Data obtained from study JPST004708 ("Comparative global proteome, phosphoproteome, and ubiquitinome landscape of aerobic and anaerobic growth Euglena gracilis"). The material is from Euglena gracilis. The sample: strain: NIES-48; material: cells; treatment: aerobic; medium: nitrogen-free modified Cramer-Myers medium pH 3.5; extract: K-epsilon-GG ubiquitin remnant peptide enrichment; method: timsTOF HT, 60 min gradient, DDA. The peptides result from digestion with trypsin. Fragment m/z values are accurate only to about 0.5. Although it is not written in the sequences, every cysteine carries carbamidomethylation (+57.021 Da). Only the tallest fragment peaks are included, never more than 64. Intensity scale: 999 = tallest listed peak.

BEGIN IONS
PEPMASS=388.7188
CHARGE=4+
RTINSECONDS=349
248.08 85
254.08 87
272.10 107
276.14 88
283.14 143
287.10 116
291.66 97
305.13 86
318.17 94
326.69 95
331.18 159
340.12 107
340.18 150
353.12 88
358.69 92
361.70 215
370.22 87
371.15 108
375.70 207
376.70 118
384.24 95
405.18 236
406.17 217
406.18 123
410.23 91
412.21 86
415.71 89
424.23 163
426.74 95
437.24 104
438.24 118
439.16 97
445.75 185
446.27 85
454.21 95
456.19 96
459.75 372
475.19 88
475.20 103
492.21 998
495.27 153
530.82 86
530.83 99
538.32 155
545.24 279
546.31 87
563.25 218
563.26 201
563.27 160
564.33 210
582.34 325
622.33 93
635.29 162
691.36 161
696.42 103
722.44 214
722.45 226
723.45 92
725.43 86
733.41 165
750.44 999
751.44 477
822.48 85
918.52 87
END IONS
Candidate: KVRPTPAPAAASTER
Estimated confidence: confident, 99%
Modified residues: none | Molecular formula: C66H114N22O21 | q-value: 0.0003 | Observed mass: 1550.846 Da
Ion assignments:
y3	405.18
y4	492.21
y5	563.25
y7²⁺	353.12
y9²⁺	437.24
b3	384.24
b5	582.34
b5²⁺	291.66
b6²⁺	340.18
b7	750.44
b7²⁺	375.70
b8²⁺	424.23
b9	918.52
b9²⁺	459.75
b10²⁺	495.27
b11²⁺	530.83
y2-NH3	287.10
y5-H2O	545.24
y4-NH3 or y14³⁺	475.19
y5-H2O 13C	546.31
b7 13C	751.44